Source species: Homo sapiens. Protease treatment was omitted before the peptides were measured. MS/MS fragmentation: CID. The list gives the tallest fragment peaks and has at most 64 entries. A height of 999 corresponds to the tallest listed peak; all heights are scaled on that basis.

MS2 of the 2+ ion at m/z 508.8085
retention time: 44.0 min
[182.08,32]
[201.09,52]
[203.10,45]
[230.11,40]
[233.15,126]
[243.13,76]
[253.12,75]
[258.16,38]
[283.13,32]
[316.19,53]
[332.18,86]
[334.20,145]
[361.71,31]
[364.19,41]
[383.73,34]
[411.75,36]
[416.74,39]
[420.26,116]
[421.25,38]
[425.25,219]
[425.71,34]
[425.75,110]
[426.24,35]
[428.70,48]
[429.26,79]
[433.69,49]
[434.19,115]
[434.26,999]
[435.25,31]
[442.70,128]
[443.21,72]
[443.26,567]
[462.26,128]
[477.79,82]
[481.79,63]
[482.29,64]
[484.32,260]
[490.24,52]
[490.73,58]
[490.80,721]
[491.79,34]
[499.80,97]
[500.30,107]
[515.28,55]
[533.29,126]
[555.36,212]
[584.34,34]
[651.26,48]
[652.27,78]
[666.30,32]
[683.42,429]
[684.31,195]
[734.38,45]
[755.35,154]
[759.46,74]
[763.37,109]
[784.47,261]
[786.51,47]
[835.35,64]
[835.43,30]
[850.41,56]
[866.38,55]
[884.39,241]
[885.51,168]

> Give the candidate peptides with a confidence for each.
  TRLLAQTTL, probability 0.99

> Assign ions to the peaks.
233.15 → y2
334.20 → y3
462.26 → y4
533.29 → y5
759.46 → y7
258.16 → b2
484.32 → b4
555.36 → b5
683.42 → b6
784.47 → b7
885.51 → b8
443.26 → b8^2
316.19 → y3-18
515.28 → y5-18
383.73 → b7-18^2
434.26 → b8-18^2
499.80 → precursor-18^2
203.10 → internal TT
230.11 → internal QT
500.30 → precursor-18^2 13C
Likely co-fragmented peptide: EHFNGVAEL, charge 2, m/z 508.25; its peaks: y3 332.18, b6 684.31, b7 755.35, b8 884.39